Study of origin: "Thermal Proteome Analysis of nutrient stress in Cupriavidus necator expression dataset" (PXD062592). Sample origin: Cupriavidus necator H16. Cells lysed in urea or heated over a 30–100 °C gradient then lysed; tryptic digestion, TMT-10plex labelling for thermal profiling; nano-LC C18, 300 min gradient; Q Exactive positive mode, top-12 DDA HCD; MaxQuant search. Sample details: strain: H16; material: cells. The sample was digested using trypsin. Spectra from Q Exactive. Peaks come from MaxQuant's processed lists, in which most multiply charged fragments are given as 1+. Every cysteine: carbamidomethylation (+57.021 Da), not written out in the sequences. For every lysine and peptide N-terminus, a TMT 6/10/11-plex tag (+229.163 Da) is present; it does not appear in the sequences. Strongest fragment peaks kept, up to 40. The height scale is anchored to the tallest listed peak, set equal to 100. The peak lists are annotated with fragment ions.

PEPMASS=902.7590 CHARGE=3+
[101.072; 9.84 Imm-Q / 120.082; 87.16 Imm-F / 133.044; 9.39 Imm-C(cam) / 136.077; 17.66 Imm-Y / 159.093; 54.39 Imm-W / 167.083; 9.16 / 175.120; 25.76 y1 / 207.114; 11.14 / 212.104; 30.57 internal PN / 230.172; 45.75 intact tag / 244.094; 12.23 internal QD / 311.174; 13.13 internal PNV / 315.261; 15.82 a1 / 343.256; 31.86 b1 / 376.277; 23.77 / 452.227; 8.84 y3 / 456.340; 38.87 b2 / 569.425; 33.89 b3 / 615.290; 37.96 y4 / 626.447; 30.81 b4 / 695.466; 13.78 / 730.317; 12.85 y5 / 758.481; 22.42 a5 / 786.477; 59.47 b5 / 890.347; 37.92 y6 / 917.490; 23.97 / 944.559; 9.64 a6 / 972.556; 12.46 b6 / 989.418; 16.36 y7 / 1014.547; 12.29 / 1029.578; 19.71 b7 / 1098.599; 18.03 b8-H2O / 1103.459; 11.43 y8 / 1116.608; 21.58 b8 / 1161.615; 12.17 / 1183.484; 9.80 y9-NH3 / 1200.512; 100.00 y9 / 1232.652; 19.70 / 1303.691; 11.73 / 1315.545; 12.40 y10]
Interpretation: ILLGCWGSFQDPNVCDYNYR
Probability: 0.99
PTMs: only the fixed ones | Chemical formula: C118[13C]4H177N30[15N]O35S2 | Bonds covered: 17 of 19 | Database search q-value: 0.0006 | From protein: Hydrogenase (PHG065, Q7WXQ3) | Protein positions: 267-286 | Taxon: Cupriavidus necator | Neutral mass: 2705.255 Da | Residues the ladder does not order: F9-Q10, N18-Y19